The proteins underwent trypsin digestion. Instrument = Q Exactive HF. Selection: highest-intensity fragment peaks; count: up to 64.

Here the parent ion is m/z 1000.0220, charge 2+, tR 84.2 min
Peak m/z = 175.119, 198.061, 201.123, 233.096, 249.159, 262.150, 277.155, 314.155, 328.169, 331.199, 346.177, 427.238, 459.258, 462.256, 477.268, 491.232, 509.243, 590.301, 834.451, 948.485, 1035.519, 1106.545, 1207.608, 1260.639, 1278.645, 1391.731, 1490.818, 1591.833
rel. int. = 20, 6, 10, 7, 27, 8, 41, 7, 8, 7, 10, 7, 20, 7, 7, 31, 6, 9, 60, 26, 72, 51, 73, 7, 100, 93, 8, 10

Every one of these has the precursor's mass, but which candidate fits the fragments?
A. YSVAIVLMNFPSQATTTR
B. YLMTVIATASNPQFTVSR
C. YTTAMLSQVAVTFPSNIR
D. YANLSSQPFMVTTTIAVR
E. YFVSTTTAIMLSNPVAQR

B (YLMTVIATASNPQFTVSR). Compare the matched b and y ions: 1 for A, 13 for B, 2 for C, 1 for D and 1 for E.

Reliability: 0.99
Matched peaks: 175.119 [y1] | 262.150 [y2] | 834.451 [y7] | 948.485 [y8] | 1035.519 [y9] | 1106.545 [y10] | 1207.608 [y11] | 1278.645 [y12] | 1391.731 [y13] | 1490.818 [y14] | 1591.833 [y15] | 277.155 [b2] | 509.243 [b4] | 1260.639 [y12-18] | 491.232 [b4-18] | 590.301 [b5-18] | 249.159 [a2] | 201.123 [internal TV] | 233.096 [internal MT] | 328.169 [internal LMT-18] | 346.177 [internal LMT]